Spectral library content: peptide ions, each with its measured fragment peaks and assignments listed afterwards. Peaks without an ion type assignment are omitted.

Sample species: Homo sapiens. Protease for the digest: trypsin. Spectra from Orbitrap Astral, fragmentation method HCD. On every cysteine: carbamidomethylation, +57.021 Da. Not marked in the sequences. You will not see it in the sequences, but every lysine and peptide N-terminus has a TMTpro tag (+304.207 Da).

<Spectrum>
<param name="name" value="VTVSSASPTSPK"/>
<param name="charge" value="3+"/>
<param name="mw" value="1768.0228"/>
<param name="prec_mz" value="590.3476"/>
<mz_values>157.096 159.077 171.112 181.097 185.091 199.107 268.129 274.689 286.139 305.214 376.289 404.282 408.249 417.255 451.318 487.321 505.329 548.371 586.387 604.397 635.405 691.430 736.453 760.453 778.462 815.495 831.493 833.507 849.496 908.534 918.524 936.530</mz_values>
<intensity_values>4 4 11 16 11 9 19 23 4 9 5 22 5 13 30 7 36 100 11 28 20 21 16 27 19 4 10 11 10 9 5 39</intensity_values>
<ann>"int. SP-CO" "int. SA" "int. PT-CO" "int. PT-H2O" "int. SP" "int. PT" "int. SPT-H2O" "y2++" "int. SPT" "whole tag" "a1" "b1" "y5-H2O++" "y5++" "y1" "b2-H2O" "b2" "y2" "b3-H2O" "b3" "y3" "b4" "y4" "b5-H2O" "b5" "y5-H2O" "b6-H2O" "y5" "b6" "a7" "b7-H2O" "b7"</ann>
</Spectrum>
Probability correct: 0.99

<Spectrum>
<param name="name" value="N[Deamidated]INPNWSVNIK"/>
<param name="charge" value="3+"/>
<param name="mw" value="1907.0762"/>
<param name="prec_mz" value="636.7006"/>
<mz_values>159.091 305.214 398.181 420.241 451.319 533.326 564.405 630.694 647.366 678.449 777.510 858.460</mz_values>
<intensity_values>65 12 11 23 100 17 27 13 89 18 17 10</intensity_values>
<ann>"imm. W" "whole tag" "int. PNW" "b1" "y1" "b2" "y2" "p-H2O+++" "b3" "y3" "y4" "b5"</ann>
</Spectrum>
Probability correct: 0.99